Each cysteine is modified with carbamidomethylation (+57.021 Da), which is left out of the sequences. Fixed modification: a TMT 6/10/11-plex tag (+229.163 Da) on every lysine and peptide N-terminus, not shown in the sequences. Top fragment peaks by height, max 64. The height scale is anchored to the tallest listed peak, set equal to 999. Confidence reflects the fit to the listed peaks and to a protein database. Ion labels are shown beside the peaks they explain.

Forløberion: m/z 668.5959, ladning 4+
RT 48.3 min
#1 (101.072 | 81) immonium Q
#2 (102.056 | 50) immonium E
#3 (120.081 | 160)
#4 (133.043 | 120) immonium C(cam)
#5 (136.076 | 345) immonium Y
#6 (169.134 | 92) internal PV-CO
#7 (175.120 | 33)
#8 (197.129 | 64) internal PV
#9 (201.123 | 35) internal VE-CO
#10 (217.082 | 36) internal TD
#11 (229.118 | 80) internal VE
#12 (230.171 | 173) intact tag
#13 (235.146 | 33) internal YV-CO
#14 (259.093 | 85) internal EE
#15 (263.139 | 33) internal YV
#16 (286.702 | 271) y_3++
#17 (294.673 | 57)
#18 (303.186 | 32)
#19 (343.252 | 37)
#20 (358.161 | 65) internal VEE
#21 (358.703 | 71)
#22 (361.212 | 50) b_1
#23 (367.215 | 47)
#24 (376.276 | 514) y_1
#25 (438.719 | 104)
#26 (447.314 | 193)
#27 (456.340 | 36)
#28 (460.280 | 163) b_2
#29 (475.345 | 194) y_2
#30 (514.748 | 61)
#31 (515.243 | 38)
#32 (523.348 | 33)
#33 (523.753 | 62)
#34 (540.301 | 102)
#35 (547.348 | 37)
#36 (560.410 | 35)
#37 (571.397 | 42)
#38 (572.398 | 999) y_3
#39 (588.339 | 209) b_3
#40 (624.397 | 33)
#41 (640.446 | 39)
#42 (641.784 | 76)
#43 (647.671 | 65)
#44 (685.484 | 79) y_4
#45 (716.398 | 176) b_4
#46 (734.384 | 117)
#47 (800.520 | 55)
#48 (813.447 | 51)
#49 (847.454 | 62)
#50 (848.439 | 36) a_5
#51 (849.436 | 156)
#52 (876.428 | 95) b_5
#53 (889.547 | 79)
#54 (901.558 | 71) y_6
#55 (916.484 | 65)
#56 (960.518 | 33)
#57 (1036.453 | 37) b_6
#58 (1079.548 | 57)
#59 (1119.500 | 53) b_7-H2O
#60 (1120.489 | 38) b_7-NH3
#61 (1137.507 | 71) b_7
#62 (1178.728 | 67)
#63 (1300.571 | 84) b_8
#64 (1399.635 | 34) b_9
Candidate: MVQQCCTYVEEITDLPVK
Confidence: 99%
Modifications: only the fixed ones
Elemental formula: C110[13C]8H193N25[15N]2O36S3
Calculated mass: 2670.3473 Da
Precursor mass error: +2.7 ppm
Share of listed intensity explained: 68%
Bonds covered: 14 of 17
Precursor neutral mass: 2670.354 Da
Order not shown by the fragments: E10-I12, T13-D14

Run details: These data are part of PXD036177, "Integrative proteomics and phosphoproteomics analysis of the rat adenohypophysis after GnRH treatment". Taxonomy: Rattus norvegicus. Proteins were cut into peptides with trypsin. The instrument was Q Exactive HF, and the fragmentation method was HCD.